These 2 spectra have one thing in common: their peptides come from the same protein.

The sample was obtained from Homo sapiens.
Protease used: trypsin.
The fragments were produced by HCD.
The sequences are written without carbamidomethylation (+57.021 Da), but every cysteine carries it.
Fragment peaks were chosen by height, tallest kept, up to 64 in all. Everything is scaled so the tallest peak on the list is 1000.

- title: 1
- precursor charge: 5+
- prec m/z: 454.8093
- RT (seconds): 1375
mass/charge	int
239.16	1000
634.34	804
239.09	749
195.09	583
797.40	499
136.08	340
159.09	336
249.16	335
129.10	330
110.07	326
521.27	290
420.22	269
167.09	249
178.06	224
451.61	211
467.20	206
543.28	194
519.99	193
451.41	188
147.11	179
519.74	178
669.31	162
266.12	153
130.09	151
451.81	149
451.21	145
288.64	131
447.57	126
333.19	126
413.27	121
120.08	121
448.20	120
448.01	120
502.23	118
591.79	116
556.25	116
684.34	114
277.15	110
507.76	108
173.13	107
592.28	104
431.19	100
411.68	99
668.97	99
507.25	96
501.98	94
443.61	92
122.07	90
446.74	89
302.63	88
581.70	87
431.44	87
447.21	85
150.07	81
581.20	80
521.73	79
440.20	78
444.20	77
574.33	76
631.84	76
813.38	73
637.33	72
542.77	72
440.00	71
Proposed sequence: GHAGGSHSNQHQMKEYTSWK - very strong, 99%
Assigned peaks:
- y1, 147.11
- y2, 333.19
- y3, 420.22
- y4, 521.27
- y5, 684.34
- y6, 813.38
- y13(3+), 556.25
- y17(3+), 668.97
- b2, 195.09
- b3, 266.12
- b6, 467.20
- b7(2+), 302.63
- y1-H2O, 129.10
- y1-NH3, 130.09
- y9-H2O(2+), 591.79
- y9-NH3(2+), 592.28
- a2, 167.09
- precursor-H2O(5+), 451.21
- precursor-NH3(5+), 451.41
- imm. H, 110.07
- imm. Y, 136.08
- imm. W, 159.09
- precursor-NH3(5+) iso1, 451.61
- precursor-NH3(5+) iso2, 451.81
- y17(3+) iso1, 669.31

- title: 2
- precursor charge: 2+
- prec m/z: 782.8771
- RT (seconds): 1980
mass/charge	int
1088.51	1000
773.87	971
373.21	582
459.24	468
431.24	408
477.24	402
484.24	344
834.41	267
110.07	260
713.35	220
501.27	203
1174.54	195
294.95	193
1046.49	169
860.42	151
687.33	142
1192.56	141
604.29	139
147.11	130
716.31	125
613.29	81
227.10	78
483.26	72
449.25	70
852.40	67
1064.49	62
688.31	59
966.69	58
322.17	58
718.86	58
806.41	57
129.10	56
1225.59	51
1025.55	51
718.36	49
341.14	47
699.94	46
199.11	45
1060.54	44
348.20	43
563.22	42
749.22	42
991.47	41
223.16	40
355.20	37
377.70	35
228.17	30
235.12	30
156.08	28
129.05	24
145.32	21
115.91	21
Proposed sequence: EPLHPMFPDQPEK - very strong, 99%
Assigned peaks:
- y1, 147.11
- y3, 373.21
- y4, 501.27
- y6, 713.35
- y7, 860.42
- y8, 991.47
- y9, 1088.51
- y10, 1225.59
- y10(2+), 613.29
- y12(2+), 718.36
- b2, 227.10
- b4, 477.24
- b7, 852.40
- b9, 1064.49
- b10, 1192.56
- y1-H2O, 129.10
- y3-H2O, 355.20
- y4-H2O, 483.26
- y4-NH3, 484.24
- y10-H2O(2+), 604.29
- b3-H2O, 322.17
- b4-H2O, 459.24
- b6-H2O, 687.33
- b7-H2O, 834.41
- b9-H2O, 1046.49
- b10-H2O, 1174.54
- a2, 199.11
- a4, 449.25
- precursor-H2O(2+), 773.87
- internal-HP, 235.12
- internal-PDQ, 341.14
- internal-PLH, 348.20
- internal-PMFPDQ, 716.31
- imm. H, 110.07

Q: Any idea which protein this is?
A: Dystrobrevin alpha (DTNA, Q9Y4J8).

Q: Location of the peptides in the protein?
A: GHAGGSHSNQHQMKEYTSWK (274-293), EPLHPMFPDQPEK (314-326).

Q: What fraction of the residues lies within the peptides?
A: 4%, that is 33 of 743 residues.